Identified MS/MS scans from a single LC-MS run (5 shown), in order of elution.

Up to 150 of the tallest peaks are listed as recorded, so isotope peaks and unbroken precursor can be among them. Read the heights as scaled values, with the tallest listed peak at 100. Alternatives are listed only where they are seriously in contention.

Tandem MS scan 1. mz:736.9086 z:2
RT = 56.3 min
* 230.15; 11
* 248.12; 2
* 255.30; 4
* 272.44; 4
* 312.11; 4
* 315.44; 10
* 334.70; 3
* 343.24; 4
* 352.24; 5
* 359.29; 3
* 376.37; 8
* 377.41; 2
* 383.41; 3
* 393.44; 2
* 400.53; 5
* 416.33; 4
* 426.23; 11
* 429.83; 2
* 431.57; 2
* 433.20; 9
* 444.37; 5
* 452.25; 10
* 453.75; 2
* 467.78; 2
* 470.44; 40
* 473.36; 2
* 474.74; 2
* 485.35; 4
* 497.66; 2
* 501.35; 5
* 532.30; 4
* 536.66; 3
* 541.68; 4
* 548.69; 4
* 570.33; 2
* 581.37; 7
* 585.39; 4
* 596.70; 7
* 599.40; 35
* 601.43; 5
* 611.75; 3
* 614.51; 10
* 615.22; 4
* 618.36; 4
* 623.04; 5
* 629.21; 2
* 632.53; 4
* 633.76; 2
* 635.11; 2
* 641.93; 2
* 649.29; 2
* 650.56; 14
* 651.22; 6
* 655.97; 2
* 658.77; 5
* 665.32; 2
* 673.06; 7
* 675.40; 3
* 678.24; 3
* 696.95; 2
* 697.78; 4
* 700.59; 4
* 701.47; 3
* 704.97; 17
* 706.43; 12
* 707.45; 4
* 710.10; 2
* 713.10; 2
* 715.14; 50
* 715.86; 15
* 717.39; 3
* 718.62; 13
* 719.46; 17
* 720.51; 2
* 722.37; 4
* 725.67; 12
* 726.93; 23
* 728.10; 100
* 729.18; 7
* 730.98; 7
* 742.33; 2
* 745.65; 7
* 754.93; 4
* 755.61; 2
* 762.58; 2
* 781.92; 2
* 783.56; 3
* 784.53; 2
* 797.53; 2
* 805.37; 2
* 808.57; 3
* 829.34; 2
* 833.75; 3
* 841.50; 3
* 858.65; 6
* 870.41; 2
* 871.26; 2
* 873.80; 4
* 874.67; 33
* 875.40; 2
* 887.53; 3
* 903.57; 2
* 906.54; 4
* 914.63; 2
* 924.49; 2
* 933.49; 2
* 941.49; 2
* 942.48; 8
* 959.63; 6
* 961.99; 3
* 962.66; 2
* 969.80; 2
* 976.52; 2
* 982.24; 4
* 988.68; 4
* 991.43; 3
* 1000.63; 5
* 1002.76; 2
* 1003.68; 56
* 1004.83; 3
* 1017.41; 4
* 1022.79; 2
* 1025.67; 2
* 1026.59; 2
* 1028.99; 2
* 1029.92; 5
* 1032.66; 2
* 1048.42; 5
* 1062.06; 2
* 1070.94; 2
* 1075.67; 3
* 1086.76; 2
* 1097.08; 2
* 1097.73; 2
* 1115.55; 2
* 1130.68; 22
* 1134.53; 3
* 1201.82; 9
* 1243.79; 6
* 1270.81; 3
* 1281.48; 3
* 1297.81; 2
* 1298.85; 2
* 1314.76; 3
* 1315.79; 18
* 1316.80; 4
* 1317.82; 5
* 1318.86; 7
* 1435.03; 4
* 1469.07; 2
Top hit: (tmt)-ITSTLEEPTPR, 0.99
Molecular formula: C61[13C]4H110N15[15N]O22 | Bonds covered: 8 of 10 | Protein match: Dopamine beta-hydroxylase (Dbh, Q64237) | Precursor neutral mass: 1471.803 Da
Interpreted peaks: prec-H2O 2+ (728.10) | b7 (1003.68) | y4 (470.44) | y5 (599.40) | b6 (874.67) | y10 (1130.68) | b2-H2O (426.23) | a1 (315.44) | y4-H2O (452.25) | b4-H2O (614.51) | b9 (1201.82) | b5 (745.65) | y5-H2O (581.37) | b2 (444.37) | y2-NH3 (255.30) | b1 (343.24) | b4 (632.53) | a2 (416.33) | b7 isotope (1004.83) | y7 (841.50) | b10 (1298.85)

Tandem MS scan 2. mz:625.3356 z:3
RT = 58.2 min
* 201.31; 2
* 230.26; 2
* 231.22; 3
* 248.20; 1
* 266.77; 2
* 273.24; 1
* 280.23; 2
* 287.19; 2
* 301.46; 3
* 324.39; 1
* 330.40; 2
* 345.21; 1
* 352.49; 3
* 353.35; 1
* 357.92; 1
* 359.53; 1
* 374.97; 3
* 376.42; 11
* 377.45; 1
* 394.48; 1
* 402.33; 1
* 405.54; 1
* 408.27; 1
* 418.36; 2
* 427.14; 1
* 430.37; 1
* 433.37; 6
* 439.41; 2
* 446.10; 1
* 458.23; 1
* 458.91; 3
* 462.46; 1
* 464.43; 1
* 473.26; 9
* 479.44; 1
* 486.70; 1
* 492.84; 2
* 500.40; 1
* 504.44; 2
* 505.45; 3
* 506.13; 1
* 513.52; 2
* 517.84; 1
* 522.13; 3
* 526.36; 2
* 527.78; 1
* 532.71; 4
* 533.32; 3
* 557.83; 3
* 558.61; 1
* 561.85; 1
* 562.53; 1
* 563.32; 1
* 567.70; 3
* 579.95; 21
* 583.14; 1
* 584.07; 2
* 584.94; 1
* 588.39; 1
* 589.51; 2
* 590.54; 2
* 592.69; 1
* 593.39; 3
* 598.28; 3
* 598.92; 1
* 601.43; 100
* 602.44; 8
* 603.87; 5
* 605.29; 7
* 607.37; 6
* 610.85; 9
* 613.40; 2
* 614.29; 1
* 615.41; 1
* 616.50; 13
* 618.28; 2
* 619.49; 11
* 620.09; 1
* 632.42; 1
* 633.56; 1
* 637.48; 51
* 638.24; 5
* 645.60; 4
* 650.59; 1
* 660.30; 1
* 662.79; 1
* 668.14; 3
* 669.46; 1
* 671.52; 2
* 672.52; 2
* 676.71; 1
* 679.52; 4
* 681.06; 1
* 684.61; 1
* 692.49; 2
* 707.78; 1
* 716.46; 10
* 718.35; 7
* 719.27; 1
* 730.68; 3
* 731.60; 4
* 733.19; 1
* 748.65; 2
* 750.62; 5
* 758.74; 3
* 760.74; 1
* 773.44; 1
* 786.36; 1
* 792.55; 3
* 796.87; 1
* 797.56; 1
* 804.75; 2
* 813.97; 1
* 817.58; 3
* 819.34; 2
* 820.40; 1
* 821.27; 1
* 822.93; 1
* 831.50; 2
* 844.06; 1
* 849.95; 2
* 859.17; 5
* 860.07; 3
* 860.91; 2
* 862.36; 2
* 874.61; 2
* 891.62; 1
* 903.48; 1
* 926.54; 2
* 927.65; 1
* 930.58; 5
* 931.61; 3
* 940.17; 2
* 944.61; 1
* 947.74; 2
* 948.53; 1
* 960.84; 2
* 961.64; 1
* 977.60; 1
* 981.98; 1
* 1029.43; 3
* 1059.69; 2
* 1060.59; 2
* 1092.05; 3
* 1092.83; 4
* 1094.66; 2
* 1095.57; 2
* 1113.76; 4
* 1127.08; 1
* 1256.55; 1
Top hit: (tmt)-GRGFTPVVDDPVTER, 0.99
Molecular formula: C79[13C]4H133N22[15N]O26 | Bonds covered: 4 of 14 | Protein match: LIM zinc-binding domain-containing Nebulette (Nebl, Q9DC07) | Precursor neutral mass: 1872.985 Da
Interpreted peaks: y5 (601.43) | b10 2+ (637.48) | b9 2+ (579.95) | y6 (716.46) | b7 2+ (473.26) | y5 isotope (602.44) | y8 (930.58) | b5 2+ (374.97) | y8 isotope (931.61)

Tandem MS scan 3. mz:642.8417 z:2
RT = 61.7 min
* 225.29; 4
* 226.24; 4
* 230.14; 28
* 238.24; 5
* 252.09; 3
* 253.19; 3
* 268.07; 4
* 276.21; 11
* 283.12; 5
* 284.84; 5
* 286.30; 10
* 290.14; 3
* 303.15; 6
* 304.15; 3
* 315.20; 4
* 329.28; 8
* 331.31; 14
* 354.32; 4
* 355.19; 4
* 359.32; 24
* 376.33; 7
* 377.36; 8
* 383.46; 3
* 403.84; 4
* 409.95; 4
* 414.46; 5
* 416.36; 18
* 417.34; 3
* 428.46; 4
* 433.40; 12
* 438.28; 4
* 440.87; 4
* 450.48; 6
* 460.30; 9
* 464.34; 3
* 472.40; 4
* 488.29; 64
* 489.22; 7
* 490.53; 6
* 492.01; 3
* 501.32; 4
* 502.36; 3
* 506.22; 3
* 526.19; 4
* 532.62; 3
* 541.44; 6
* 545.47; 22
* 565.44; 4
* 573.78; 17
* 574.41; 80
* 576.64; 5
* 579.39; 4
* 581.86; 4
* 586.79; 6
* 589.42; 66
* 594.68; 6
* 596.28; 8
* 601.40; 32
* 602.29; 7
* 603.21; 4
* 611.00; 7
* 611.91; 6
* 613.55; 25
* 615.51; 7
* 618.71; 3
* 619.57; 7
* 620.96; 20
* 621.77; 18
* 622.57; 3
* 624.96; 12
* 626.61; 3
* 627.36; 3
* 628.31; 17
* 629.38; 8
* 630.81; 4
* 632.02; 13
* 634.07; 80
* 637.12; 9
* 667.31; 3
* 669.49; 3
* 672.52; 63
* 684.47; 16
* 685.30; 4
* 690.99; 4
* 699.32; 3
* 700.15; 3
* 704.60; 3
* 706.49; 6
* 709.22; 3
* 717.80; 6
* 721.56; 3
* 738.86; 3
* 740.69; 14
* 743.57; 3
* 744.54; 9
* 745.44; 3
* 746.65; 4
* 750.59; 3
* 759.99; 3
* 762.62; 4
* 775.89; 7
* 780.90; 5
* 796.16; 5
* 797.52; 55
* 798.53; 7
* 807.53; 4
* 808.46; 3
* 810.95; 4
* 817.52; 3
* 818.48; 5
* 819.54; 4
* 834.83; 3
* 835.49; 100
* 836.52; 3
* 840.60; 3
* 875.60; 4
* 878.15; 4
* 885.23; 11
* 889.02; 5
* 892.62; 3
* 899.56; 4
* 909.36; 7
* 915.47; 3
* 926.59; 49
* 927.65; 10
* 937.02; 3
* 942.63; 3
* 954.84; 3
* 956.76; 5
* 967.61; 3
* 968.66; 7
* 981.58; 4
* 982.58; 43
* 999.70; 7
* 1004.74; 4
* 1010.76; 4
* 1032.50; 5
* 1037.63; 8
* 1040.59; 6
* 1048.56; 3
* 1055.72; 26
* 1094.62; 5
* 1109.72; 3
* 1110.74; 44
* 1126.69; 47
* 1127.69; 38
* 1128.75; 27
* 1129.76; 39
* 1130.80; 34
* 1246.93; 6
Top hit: (tmt)-EELAYFQR, 0.99
Molecular formula: C56[13C]4H90N13[15N]O17 | Bonds covered: 7 of 7 | Protein match: Rab-interacting lysosomal protein (Rilp, Q5ND29) | Precursor neutral mass: 1283.669 Da
Interpreted peaks: b5 (835.49) | prec-H2O 2+ (634.07) | b2 (488.29) | b4 (672.52) | y6 (797.52) | y7 (926.59) | b7 (1110.74) | b6 (982.58) | b3 (601.40) | y4 (613.55) | b1 (359.32) | y5 (684.47) | a1 (331.31) | y3-NH3 (433.40) | y7 isotope (927.65) | y2-NH3 (286.30) | a2 (460.30) | y4-NH3 (596.28) | b3 isotope (602.29) | b2 isotope (489.22) | y6 isotope (798.53) | y5 isotope (685.30) | b5 isotope (836.52) | b5-H2O (817.52)

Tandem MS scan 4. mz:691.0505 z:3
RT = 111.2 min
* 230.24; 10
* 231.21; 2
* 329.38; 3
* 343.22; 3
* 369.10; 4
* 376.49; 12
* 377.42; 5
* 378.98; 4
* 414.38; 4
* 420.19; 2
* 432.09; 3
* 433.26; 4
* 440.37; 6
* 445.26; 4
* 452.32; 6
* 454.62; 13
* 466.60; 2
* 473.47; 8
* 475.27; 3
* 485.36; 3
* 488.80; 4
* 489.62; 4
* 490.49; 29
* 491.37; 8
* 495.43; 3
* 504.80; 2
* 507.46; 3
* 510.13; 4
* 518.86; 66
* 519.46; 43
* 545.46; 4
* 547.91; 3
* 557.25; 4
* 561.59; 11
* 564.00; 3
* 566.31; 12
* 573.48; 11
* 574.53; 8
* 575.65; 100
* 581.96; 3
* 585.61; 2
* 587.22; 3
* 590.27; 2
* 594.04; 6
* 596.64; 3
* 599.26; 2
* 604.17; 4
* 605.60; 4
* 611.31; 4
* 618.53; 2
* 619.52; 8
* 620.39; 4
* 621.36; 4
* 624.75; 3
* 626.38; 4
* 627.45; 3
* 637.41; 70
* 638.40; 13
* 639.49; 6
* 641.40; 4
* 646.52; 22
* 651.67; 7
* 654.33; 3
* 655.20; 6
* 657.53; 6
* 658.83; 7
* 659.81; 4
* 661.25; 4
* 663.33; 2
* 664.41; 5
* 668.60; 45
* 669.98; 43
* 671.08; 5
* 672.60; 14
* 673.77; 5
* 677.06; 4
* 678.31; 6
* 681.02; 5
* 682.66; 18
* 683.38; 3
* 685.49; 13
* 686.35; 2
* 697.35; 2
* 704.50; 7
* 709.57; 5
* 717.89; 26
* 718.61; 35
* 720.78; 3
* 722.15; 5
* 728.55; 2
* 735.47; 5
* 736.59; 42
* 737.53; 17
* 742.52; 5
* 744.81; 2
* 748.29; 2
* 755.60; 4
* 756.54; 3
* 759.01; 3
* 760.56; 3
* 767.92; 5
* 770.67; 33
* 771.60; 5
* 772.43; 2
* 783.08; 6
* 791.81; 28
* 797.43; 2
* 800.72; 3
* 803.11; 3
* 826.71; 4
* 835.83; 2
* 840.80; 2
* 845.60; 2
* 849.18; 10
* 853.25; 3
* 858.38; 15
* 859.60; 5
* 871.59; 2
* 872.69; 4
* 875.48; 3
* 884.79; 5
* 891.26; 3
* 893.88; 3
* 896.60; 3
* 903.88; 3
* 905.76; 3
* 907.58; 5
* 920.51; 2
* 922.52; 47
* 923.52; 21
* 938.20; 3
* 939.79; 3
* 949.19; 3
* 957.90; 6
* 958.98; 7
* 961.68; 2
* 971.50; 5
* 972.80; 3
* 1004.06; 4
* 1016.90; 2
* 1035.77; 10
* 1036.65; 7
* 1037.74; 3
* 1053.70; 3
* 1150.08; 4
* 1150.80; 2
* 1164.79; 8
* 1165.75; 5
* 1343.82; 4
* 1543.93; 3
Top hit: (tmt)-LAENIHELWVM(ox)NK(tmt), 0.99
Molecular formula: C88[13C]8H153N21[15N]2O25S | Bonds covered: 10 of 12 | Protein match: Ryanodine receptor 2 (Ryr2, E9Q401) | Precursor neutral mass: 2070.130 Da
Interpreted peaks: b8 2+ (575.65) | y3 (637.41) | y5 (922.52) | b9 2+ (668.60) | y4 (736.59) | b5 (770.67) | y2 (490.49) | b11 2+ (791.81) | b10 2+ (717.89) | y5 isotope (923.52) | y4 isotope (737.53) | b6 2+ (454.62) | y3 isotope (638.40) | prec-H2O 3+ (685.49) | y1 (376.49) | y6 (1035.77) | y3-H2O (619.52) | y2 isotope (491.37) | y7 (1164.79) | b4 (657.53) | b5 isotope (771.60) | b6 (907.58) | y7 isotope (1165.75) | b2 (414.38) | y3-H2O isotope (620.39)

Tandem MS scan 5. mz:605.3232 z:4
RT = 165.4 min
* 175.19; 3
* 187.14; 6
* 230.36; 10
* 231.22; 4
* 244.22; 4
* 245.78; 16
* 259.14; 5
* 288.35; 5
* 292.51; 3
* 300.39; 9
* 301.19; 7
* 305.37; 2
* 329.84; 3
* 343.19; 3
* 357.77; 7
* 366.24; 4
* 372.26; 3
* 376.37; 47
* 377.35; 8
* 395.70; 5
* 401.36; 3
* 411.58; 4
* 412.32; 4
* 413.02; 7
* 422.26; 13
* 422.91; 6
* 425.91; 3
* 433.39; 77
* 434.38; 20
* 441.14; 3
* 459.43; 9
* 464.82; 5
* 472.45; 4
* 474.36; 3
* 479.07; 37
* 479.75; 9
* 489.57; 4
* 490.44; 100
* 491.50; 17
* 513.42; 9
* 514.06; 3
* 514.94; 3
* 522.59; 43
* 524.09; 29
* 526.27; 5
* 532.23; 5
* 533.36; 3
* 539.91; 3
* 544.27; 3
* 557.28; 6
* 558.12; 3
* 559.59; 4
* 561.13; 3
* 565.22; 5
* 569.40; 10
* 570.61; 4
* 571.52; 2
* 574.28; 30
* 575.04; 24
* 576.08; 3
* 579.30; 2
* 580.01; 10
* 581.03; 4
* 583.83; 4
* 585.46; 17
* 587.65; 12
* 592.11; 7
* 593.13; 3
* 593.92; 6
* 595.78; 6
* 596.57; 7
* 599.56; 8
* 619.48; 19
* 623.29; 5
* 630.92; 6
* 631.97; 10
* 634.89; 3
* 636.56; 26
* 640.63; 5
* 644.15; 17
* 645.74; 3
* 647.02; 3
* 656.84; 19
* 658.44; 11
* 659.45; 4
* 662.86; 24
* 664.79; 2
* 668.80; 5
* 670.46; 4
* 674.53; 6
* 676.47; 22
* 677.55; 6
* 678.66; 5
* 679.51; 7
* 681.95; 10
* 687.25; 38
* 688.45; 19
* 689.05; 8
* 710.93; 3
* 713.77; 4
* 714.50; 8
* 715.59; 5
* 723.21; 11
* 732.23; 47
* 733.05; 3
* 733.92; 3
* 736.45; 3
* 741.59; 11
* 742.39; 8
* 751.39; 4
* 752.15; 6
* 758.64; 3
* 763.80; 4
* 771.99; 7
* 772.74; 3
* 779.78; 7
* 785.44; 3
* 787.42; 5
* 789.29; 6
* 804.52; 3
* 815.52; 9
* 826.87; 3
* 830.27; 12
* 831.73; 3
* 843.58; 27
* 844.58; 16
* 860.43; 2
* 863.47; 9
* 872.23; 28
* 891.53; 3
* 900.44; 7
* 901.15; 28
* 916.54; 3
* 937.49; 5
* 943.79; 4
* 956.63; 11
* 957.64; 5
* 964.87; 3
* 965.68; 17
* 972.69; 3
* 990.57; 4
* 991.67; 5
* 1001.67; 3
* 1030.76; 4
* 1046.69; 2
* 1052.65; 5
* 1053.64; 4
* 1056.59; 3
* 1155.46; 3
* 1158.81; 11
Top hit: (tmt)-NLQEEISDLTEQLGEGGK(tmt), 0.99
Molecular formula: C97[13C]8H174N24[15N]2O38 | Bonds covered: 14 of 17 | Protein match: Myosin-6 (Myh6, Q02566) | Precursor neutral mass: 2417.264 Da
Interpreted peaks: y3 (490.44) | y2 (433.39) | y1 (376.37) | y12 2+ (732.23) | b7 2+ (522.59) | b10 2+ (687.25) | b6 2+ (479.07) | y9 2+ (574.28) | y8 2+ (524.09) | b13 2+ (872.23) | b5 (843.58) | b9 2+ (636.56) | y5 (676.47) | y2 isotope (434.38) | y4 (619.48) | y3 isotope (491.50) | b3 (585.46) | y3 2+ (245.78) | b5 isotope (844.58) | y5-H2O (658.44) | b6 (956.63) | b8 (1158.81) | b8 2+ (580.01) | b12 2+ or a5 (815.52) | y7 2+ (459.43) | y1 isotope (377.35) | b4 (714.50) | y5 isotope (677.55) | b6 isotope (957.64) | y8 (1046.69)

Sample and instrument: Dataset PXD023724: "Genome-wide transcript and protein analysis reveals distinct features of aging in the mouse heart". The material is from Mus musculus. Cross-sectional aging study of hearts from genetically diverse Diversity Outbred mice at 6, 12 and 18 months of age, combining transcriptome and TMT proteome data to find age-related changes and genetic loci modulating them. Ten mice of mixed age and sex were labelled per TMT 10-plex batch, and each batch was fractionated. Sample details: strain: Diversity Outbred; material: heart; mixed in run: 10 mice of ages 6, 12 and 18 months, both sexes. Enzyme: trypsin. Spectra were acquired by CID fragmentation; the instrument was Orbitrap Fusion. Fragment tolerance: 0.5 m/z.